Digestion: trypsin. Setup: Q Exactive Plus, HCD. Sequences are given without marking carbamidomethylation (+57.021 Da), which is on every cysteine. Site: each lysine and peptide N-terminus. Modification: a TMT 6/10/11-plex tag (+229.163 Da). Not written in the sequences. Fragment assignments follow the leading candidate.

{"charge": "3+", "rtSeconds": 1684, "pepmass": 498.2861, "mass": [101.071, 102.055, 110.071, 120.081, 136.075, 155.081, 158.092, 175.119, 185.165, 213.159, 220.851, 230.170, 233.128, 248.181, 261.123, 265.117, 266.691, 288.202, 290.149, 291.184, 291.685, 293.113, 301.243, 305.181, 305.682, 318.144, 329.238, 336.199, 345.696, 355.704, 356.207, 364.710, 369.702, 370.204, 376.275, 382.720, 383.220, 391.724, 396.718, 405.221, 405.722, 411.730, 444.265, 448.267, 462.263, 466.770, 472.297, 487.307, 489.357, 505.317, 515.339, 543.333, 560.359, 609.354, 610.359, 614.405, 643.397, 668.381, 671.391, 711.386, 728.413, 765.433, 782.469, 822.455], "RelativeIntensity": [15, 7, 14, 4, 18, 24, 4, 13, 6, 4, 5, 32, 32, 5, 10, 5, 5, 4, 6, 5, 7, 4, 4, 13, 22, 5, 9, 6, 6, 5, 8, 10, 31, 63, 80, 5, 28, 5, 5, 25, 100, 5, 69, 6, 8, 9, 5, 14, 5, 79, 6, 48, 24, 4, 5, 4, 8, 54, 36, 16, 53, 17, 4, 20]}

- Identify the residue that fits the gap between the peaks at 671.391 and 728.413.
  The gap equals 57.022 and corresponds to glycine (G), which has a residue mass of 57.021.

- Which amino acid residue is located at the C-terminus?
  K, that is, lysine.

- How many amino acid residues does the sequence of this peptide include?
  9 residues.

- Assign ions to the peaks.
  Q immonium = 101.071, E immonium = 102.055, Y immonium = 136.075, int GP = 155.081, tag ion = 230.170, int PY-CO = 233.128, int PY = 261.123, int YE-CO = 265.117, int YE = 293.113, a1 = 301.243, int GPY = 318.144, b1 = 329.238, y1 = 376.275, y4^2 = 383.220, y5^2 = 411.730, b2 = 444.265, y2-H2O = 487.307, y2 = 505.317, a3 = 515.339, b3 = 543.333, a4 = 643.397, y3 = 668.381, b4 = 671.391, b5-NH3 = 711.386, b5 = 728.413, y4 = 765.433, y5 = 822.455

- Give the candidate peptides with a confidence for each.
  1) VDVQGPYEK, 0.99

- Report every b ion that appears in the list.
  b1, b2, b3, b4 and b5.

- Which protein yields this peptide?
  Uncharacterized protein (DQK91_21755, A0A6P1ZDK0), residues 67 to 75.

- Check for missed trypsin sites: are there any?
  There are none.

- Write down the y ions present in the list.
  y1, y2, y3, y4 and y5.